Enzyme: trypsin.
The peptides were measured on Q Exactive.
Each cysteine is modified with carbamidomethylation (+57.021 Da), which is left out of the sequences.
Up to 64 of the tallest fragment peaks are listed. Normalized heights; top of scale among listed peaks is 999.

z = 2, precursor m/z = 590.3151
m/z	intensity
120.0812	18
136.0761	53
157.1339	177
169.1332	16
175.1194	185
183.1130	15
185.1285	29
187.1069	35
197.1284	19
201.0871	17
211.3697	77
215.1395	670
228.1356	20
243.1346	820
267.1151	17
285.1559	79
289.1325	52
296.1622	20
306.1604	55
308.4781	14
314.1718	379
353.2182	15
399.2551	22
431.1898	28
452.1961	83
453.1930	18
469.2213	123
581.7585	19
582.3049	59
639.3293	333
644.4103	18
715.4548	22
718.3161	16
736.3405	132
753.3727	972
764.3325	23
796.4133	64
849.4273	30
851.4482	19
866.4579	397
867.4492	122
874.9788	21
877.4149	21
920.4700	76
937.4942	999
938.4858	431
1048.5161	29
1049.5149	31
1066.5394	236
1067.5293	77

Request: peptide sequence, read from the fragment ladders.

The precursor at m/z 590.3151, charge 2+, has a neutral mass of 1178.616 Da.

y series (read from the C-terminus; start 19.018, water plus a proton):
y1 175.1194: +156.1016 = R
y2 306.1604: +131.0410 = M
y3 469.2213: +163.0609 = Y
y4 582.3049: +113.0836 = L/I
y5 639.3293: +57.0244 = G
y6 753.3727: +114.0434 = N
y7 866.4579: +113.0852 = L/I
y8 937.4942: +71.0363 = A
y9 1066.5394: +129.0452 = E
Final y -> MH+: 113.08 = L/I

b series (read from the N-terminus; start 1.007, a proton):
b2 243.1346: +242.1273 = perhaps E + L/I, or K + N (order unknown)
b3 314.1718: +71.0372 = A

The matched peptide reads LEAINGLYMR and has a calculated mass of 1178.612 Da. The mass differences alone cannot distinguish L from I.

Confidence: almost certain, 99%
Fragment annotation: Y immonium (136.0761), int AI-28 (157.1339), y1 (175.1194), int AI (185.1285), int EA (201.0871), a2 (215.1395), int IN (228.1356), b2 (243.1346), int ING (285.1559), y2-17 (289.1325), b3-18 (296.1622), y2 (306.1604), b3 (314.1718), y3-17 (452.1961), y3 (469.2213), y4 (582.3049), y5 (639.3293), y6-17 (736.3405), y6 (753.3727), y7-17 (849.4273), y7 (866.4579), y8-17 (920.4700), y8 (937.4942), y9-17 (1049.5149), y9 (1066.5394)